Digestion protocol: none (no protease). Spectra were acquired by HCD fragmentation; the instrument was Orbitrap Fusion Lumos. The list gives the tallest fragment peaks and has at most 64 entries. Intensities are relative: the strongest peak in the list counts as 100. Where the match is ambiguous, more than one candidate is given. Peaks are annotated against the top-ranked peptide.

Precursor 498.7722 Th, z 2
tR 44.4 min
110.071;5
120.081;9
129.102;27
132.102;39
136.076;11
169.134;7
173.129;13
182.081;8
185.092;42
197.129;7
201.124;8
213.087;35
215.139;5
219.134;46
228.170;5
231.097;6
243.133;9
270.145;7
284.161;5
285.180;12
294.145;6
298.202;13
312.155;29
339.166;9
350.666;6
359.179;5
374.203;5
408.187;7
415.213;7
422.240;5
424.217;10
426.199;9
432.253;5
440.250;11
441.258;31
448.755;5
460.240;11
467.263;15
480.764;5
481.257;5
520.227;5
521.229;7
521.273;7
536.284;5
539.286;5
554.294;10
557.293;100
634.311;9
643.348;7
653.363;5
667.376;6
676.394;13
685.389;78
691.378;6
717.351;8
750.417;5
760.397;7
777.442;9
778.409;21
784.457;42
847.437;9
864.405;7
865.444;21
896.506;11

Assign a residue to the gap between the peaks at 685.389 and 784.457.
Gap 99.068: valine (V), residue mass 99.068.

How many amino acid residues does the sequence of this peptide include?
Residue count: 10.

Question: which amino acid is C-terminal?
L/I, leucine or isoleucine.

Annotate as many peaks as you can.
y1 +L = 132.102, y2 +S = 219.134, y5 +PGS = 460.240, y6 +P = 557.293, y7 +K = 685.389, y8 +V = 784.457, y9 2+ +P = 441.258, b2 +DP = 213.087, b3 +V = 312.155, b4 +K = 440.250, b7 +PPG = 691.378, b8 +S = 778.409, b9 +S = 865.444, y2-H2O = 201.124, y6-H2O = 539.286, y7-H2O = 667.376, y9-H2O 2+ = 432.253, b3-H2O = 294.145, b4-H2O = 422.240, b8-H2O = 760.397, b9-H2O = 847.437, b9-H2O 2+ = 424.217, a2 = 185.092, a3 = 284.161, a8 = 750.417, internal-PV-CO = 169.134, internal-PV = 197.129, internal-VK = 228.170, internal-PPGS = 339.166, internal-PPGSS = 426.199

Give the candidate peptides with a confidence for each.
DPVKPPGSSL
Conf.: very strong
Could also be: nothing close